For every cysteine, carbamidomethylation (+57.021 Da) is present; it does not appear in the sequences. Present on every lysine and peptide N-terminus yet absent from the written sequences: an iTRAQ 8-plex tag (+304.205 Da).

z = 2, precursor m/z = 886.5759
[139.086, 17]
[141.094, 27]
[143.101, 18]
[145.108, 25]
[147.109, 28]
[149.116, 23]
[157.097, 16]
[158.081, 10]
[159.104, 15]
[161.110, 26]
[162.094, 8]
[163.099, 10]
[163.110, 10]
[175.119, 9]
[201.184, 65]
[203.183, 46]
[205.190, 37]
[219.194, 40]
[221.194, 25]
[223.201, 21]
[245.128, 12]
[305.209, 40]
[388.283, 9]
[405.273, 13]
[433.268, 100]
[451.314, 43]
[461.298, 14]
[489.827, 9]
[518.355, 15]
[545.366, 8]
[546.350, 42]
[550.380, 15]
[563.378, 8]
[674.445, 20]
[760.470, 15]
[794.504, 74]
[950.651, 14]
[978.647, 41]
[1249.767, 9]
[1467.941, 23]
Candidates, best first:
1) QLKPFVK (prob. 98%)
Modifications: only the fixed ones | Elemental formula: C63[13C]21H142N19[15N]3O18 | Theoretical neutral mass: 1771.1488 Da | Precursor error: -6.5 ppm | Intensity explained: 40% | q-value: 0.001 | From protein: KOW domain-containing protein (PHATRDRAFT_17846, B7FQQ4) | Species: Phaeodactylum tricornutum | Precursor neutral mass: 1771.137 Da | Residues whose order the peaks leave open: P4-F5
Peak annotations:
ion	m/z
tag ion	305.209
a1	405.273
b1	433.268
y1	451.314
a2	518.355
b2	546.350
y2	550.380
y4	794.504
a3	950.651
b3	978.647

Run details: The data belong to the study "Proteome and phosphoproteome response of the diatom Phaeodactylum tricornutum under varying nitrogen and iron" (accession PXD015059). The sample derives from Phaeodactylum tricornutum. Conditions of this sample: material: cells. The digestion used trypsin. Instrument: LTQ Orbitrap Velos.